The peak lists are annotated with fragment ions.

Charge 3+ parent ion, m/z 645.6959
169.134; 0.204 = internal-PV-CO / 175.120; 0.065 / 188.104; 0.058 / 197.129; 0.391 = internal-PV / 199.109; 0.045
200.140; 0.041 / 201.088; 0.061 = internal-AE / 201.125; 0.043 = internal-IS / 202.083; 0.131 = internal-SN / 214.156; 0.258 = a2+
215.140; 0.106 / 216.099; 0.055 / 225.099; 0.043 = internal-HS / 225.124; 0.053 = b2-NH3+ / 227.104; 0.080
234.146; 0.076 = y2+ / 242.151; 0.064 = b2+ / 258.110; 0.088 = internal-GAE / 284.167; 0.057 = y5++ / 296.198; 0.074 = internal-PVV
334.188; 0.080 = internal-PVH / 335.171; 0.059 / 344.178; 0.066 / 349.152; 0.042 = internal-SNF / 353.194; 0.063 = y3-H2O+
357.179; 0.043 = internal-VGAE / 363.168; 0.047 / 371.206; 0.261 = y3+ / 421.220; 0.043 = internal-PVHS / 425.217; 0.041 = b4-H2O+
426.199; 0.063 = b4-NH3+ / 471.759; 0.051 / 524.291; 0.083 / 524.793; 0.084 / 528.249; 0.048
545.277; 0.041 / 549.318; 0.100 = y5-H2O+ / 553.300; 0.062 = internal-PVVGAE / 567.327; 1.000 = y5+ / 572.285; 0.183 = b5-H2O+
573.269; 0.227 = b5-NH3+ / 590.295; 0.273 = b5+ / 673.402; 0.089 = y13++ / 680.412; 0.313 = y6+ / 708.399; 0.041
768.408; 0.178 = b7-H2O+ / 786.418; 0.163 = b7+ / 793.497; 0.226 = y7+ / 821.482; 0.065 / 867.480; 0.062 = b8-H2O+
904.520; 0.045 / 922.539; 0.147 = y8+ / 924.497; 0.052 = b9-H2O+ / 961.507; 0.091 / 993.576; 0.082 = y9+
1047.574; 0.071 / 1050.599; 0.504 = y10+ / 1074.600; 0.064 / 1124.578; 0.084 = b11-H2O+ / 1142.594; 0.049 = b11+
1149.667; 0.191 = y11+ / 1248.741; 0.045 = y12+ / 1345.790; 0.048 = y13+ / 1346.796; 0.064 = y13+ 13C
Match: QISNFPVVGAELLPVHSK (prob. 0.99)
Modified residues: none
Cleavages seen: 12 of 17
Precursor neutral mass: 1934.066 Da
Stretches of unproven order: Q1-I2, S3-F5, P14-V15, S17-K18

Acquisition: The sample was digested using trypsin. Setup: Orbitrap Fusion, HCD.